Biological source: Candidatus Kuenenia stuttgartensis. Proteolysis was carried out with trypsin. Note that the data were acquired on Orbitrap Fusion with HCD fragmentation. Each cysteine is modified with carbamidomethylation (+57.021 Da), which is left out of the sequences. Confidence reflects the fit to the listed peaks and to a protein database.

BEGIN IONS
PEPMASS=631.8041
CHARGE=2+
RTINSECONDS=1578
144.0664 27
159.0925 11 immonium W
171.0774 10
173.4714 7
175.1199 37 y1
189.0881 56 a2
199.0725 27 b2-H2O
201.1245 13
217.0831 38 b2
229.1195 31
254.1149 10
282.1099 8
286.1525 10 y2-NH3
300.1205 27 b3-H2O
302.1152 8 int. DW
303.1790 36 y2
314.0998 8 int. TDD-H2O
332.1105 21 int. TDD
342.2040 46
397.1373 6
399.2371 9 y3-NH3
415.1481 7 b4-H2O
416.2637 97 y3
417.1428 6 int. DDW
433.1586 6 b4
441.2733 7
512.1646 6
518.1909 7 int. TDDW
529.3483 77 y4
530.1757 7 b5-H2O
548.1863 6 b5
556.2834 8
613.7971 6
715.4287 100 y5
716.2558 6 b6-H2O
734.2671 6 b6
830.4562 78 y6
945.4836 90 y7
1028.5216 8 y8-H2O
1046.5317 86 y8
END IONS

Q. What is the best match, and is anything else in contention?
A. DTTDDWILQR (very high)

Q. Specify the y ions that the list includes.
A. y1, y2, y3, y4, y5, y6, y7 and y8.

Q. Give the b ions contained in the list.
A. b2, b4, b5 and b6.

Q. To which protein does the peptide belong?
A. Beta-ketoacyl-[acyl-carrier-protein] synthase III (fabH, Q1PYH3, Kuenenia stuttgartiensis), residues 38 to 47.